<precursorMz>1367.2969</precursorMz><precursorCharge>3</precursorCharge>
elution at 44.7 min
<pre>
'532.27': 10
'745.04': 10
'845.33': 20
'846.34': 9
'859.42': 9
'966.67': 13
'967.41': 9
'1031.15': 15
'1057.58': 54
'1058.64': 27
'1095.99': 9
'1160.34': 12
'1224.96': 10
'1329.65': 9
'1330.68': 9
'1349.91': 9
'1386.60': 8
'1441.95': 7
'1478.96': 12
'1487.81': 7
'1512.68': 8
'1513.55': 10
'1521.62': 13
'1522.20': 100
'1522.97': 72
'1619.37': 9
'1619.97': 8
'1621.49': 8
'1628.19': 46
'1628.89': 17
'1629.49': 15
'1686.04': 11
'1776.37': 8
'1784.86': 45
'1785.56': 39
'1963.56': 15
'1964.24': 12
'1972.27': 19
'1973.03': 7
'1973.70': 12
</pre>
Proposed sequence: [+229.1629]-NSTPSEPDSGQ[+0.9840]GPPAEEEEGEEEAAK[+229.1629]EEAEAQGVR
ID confidence: unlikely
Close rivals: [+229.1629]-NSTPSEPDSGQGPPAEEEEGEEEAAK[+229.1629]EEAEAQGVR as its M+1 isotope [unlikely]; [+229.1629]-NSTPSEPDSGQGPPAEEEEGEEEAAK[+229.1629]EEAEAQ[+0.9840]GVR [unlikely]
Measured neutral mass: 4098.869 Da
Ion assignments for the leading candidate: 532.27: b3, 845.33: b6, 846.34: b6 M+1, 859.42: y8, 966.67: y16^2, 967.41: y25^3, 1031.15: y17^2, 1057.58: b8, 1058.64: b8 M+1, 1095.99: y18^2, 1160.34: y19^2, 1224.96: y20^2, 1478.96: y26^2, 1487.81: y12, 1513.55: y27-H2O^2 or y27-NH3^2, 1522.20: y27^2, 1619.37: y29-H2O^2, 1621.49: b27^2, 1628.19: y29^2, 1686.04: b28^2, 1784.86: y32^2, 1963.56: b34^2

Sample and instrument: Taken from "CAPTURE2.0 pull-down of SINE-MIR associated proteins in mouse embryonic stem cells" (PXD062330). The material is from Mus musculus. The sample: strain: embryonic stem cells; material: cells; extract: CAPTURE2.0 biotin pull-down (biotinylated dCas9 with MIR-targeting sgRNAs). Proteins were proteolysed with trypsin. Spectra were recorded on Orbitrap Eclipse using CID fragmentation. Low-resolution MS/MS; allow 0.5 m/z on fragment masses.